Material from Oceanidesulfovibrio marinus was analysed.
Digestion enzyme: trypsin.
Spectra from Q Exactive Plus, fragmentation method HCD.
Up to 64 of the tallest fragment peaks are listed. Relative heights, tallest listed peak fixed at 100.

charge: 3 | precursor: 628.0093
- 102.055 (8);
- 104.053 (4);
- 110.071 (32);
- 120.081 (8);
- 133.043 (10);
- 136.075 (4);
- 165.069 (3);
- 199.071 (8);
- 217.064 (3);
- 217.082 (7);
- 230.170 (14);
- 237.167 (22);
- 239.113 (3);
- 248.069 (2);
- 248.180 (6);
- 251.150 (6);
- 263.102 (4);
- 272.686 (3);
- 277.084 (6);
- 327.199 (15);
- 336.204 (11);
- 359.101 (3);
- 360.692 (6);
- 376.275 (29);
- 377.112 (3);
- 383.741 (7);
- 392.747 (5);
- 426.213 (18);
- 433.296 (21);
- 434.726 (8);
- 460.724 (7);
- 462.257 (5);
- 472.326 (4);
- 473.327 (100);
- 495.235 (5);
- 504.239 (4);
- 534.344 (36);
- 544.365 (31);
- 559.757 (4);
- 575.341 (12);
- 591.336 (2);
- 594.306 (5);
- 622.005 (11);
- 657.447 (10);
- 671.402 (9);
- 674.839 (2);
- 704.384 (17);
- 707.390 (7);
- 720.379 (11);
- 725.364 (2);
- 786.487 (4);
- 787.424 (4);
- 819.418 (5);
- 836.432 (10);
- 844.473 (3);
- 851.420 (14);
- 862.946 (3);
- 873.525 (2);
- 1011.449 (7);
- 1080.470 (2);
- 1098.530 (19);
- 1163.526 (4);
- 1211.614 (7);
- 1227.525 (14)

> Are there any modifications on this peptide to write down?
Yes, modified as follows: a TMT 6/10/11-plex tag on the N-terminus and a TMT 6/10/11-plex tag on K12.

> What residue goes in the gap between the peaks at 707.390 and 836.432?
A residue mass of 129.043, that of glutamate (E), matches the observed gap of 129.042.

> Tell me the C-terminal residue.
Lysine [K].

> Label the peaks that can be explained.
{"y1 +K(tmt)": 376.275, "y2 +G": 433.296, "y3 +T": 534.344, "y4 +H": 671.402, "y4^2+": 336.204, "y5^2+ +L": 392.747, "b3 +(tmt)-YSN": 594.306, "b4 +L": 707.390, "b5 +E": 836.432, "b7 +FD": 1098.530, "b8 +L": 1211.614, "b9^2+ +H": 674.839, "b10^2+ +T": 725.364, "y4-H2O^2+": 327.199, "y5-H2O^2+": 383.741, "b2-H2O": 462.257, "precursor-H2O^3+": 622.005, "Imm-E": 102.055, "Imm-H": 110.071, "Imm-F": 120.081, "Imm-Y": 136.075, "intact tag": 230.170}

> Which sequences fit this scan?
(tmt)-YSNLEFDLHTGK(tmt) (almost certain, 99%)
Apparently also in the isolation window: (tmt)-TM(ox)LEMC(cam)SEIAPK(tmt) (3+, m/z 628.66): y2 473.327, y3 544.365, b3 591.336, y4 657.447, b4 720.379, y5 786.487, b5 851.420, y6 873.525, b6 1011.449, b8 1227.525